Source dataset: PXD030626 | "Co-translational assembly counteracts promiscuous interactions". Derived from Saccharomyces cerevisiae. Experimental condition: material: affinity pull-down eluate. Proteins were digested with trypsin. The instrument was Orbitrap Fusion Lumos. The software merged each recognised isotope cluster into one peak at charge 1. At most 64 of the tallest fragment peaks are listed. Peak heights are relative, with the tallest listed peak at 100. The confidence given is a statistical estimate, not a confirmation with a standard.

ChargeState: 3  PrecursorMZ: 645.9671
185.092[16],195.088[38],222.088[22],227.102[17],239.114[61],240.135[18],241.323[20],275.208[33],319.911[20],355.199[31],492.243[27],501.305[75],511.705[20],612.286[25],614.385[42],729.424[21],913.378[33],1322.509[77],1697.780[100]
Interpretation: THDMIGHDDANDIPEKK
Confidence: 0.90
Theoretical neutral mass: 1934.8792 Da | Intensity explained: 75% | Cleavages seen: 6 of 16 | Measured neutral mass: 1934.879 Da | Residues the ladder does not order: D3-D9, A10-D12, P14-E15
Peak assignments:
y15: 1697.780
b12: 1322.509
y4: 501.305
b2: 239.114
y5: 614.385
GH internal: 195.088
y2: 275.208
PEK internal: 355.199
y16^3: 612.286
b9^2: 511.705
PE internal: 227.102